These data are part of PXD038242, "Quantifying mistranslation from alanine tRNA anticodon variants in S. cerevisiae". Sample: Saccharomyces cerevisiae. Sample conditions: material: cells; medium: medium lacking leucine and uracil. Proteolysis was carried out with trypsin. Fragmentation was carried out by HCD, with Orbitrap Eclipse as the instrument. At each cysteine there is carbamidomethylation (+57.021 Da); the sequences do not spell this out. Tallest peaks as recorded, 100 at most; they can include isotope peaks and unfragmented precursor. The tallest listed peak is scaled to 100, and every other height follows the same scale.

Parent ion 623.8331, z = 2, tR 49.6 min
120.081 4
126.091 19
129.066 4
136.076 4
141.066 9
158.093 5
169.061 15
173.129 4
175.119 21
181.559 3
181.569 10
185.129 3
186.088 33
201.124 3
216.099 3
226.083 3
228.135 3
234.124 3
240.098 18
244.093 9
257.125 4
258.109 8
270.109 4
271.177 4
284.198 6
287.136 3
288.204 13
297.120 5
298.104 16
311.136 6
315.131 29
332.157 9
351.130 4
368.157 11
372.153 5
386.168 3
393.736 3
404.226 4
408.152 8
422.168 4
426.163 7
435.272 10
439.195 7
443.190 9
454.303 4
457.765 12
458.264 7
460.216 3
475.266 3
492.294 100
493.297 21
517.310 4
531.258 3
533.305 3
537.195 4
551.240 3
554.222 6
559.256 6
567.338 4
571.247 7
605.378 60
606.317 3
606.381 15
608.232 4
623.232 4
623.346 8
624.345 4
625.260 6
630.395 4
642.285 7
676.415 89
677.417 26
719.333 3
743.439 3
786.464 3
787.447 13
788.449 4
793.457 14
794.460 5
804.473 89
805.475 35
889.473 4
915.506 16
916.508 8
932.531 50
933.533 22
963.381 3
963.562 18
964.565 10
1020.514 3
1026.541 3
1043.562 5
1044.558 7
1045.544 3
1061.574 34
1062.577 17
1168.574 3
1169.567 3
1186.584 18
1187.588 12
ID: ANEQQAIGFLR
Reliability: 99%
Next best: none
PTMs: none
Chemical formula: C54H87N17O17
Monoisotopic mass: 1245.6466 Da
Explained intensity: 74%
Bonds covered: 9 of 10
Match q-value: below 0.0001
Organism: Saccharomyces cerevisiae
Precursor neutral mass: 1245.652 Da
Residues whose order the peaks leave open: A1-N2
Fragment assignments: 492.294: y4; 804.473: y7; 676.415: y6; 605.378: y5; 932.531: y8; 805.475: y7 isotope; 1061.574: y9; 186.088: b2; 315.131: b3; 677.417: y6 isotope; 933.533: y8 isotope; 175.119: y1; 493.297: y4 isotope; 240.098: internal EQ-H2O; 1062.577: y9 isotope; 915.506: y8-NH3; 298.104: b3-NH3; 606.381: y5 isotope; 169.061: b2-NH3; 288.204: y2; 787.447: y7-NH3; 368.157: internal EQQ-H2O; 435.272: y3; 443.190: b4; 244.093: internal NE; 258.109: internal EQ; 916.508: y8-NH3 isotope; 1044.558: y9-NH3; 642.285: b6; 571.247: b5; 426.163: b4-NH3; 554.222: b5-NH3; 1043.562: y9-H2O; 297.120: b3-H2O; 372.153: internal NEQ; 158.093: a2; 257.125: internal QQ; 788.449: y7-NH3 isotope; 120.081: immonium F; 271.177: y2-NH3; 185.129: internal AI; 216.099: internal NE-CO; 475.266: y4-NH3; 226.083: internal NE-H2O; 386.168: internal EQQ; 287.136: a3